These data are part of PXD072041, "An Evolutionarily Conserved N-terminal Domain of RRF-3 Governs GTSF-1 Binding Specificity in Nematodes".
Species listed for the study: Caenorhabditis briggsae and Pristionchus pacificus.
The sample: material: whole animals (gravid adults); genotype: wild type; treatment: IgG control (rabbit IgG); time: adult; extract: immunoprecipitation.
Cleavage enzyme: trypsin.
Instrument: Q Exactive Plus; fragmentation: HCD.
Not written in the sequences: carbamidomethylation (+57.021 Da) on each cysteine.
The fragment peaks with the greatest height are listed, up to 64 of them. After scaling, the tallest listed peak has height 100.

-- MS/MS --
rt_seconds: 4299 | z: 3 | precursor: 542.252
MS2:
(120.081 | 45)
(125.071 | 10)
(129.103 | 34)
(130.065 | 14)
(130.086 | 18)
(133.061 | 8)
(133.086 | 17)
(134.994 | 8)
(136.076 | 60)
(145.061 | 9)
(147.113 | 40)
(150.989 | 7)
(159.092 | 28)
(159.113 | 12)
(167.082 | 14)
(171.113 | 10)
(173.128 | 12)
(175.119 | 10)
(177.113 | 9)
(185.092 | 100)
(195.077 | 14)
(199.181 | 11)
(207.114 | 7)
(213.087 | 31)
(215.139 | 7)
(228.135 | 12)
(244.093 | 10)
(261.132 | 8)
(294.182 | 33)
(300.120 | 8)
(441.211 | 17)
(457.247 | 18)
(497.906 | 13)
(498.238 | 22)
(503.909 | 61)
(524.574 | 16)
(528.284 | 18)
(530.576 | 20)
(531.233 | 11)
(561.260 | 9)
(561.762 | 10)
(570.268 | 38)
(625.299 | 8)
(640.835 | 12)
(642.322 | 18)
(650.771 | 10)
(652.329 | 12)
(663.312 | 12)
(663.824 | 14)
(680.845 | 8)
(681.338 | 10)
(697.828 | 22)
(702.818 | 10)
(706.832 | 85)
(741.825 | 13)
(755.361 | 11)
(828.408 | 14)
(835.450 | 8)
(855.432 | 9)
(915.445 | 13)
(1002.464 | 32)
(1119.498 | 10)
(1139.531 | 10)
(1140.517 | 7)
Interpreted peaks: 147.113: y1 | 294.182: y2 | 457.247: y3 | 528.284: y4 | 642.322: y5 | 828.408: y6 | 915.445: y7 | 1002.464: y8 | 1139.531: y9 | 570.268: y9++ | 706.832: y12++ | 755.361: y13++ | 503.909: y13+++ | 213.087: b2 | 300.120: b3 | 129.103: y1-H2O | 130.086: y1-NH3 | 625.299: y5-NH3 | 561.260: y9-H2O++ | 697.828: y12-H2O++ | 195.077: b2-H2O | 185.092: a2 | 120.081: imm. F | 136.076: imm. Y | 159.092: imm. W | 561.762: y9-H2O++ M+1
Leading candidate: DPSSVHSSWNAYFK
ID confidence: confident, 99%
Modified residues: none | Monoisotopic mass: 1623.7318 Da | Backbone bonds with an ion: 12 of 13 | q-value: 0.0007 | Source protein: 2-oxoglutarate dehydrogenase, mitochondrial (WBGene00100083, A0A2A6BY56) | Position in protein: 79-92 | Measured neutral mass: 1623.734 Da | Order not shown by the fragments: S4-V5